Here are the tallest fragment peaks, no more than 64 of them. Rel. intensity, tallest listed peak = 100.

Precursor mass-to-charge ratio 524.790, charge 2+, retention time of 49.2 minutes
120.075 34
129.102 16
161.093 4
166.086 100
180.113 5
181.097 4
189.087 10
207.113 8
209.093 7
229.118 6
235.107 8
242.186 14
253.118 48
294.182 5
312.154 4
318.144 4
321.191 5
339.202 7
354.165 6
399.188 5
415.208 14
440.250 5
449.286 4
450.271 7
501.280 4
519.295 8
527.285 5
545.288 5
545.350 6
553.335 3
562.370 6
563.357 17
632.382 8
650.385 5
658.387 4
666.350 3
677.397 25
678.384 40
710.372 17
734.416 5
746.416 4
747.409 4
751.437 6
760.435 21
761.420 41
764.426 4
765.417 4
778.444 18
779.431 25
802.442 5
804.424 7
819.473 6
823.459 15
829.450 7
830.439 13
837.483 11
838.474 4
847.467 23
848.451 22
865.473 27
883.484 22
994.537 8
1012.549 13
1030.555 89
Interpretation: QPLKLDTSF [99%]
PTMs: none
Molecular formula: C48H77N11O15
Monoisotopic mass: 1047.5601 Da
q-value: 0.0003
Taxon: Homo sapiens
Stretches of unproven order: Q1-P2, K4-D6
Explained peaks:
| m/z | ion |
|---|---|
| 166.086 | y1 |
| 253.118 | y2 |
| 354.165 | y3 |
| 710.372 | y6 |
| 823.459 | y7 |
| 339.202 | b3 |
| 883.484 | b8 |
| 235.107 | y2-H2O |
| 209.093 | b2-NH3 |
| 321.191 | b3-H2O |
| 449.286 | b4-H2O |
| 450.271 | b4-NH3 |
| 562.370 | b5-H2O |
| 563.357 | b5-NH3 |
| 677.397 | b6-H2O |
| 678.384 | b6-NH3 |
| 778.444 | b7-H2O |
| 779.431 | b7-NH3 |
| 865.473 | b8-H2O |
| 161.093 | int TS-CO |
| 189.087 | int TS |
| 229.118 | int LD |
| 242.186 | int LK |

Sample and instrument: Taxon: Homo sapiens. Conditions of this sample: strain: C1R.B*35:01; material: B-lymphoblastoid cells; genotype: transfected with HLA-B*35:01; treatment: uninfected; extract: HLA class I peptides immunopurified with W6/32 antibody; fraction: pool 1. Protease digestion: not performed. What were the spectra measured on? Q Exactive.